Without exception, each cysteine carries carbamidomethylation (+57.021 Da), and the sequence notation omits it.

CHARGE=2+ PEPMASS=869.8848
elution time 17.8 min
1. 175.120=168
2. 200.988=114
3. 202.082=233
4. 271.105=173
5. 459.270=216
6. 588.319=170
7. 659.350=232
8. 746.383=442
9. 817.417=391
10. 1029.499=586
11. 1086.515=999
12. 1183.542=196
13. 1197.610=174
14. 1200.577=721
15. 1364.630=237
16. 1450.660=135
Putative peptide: SNSSYNGPDASAEGVQR
Probability correct: 0.99
Matched intensity: 90% | Cleavages seen: 11 of 16 | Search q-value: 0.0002
Annotation: 175.120 y1 | 202.082 b2 | 271.105 b3-H2O | 459.270 y4 | 588.319 y5 | 659.350 y6 | 746.383 y7 | 817.417 y8 | 1029.499 y10 | 1086.515 y11 | 1183.542 y12-NH3 | 1200.577 y12 | 1450.660 y14

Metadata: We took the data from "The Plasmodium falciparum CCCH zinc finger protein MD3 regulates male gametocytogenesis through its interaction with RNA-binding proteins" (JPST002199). Peptides were produced with trypsin as the protease. Fragmentation method: HCD.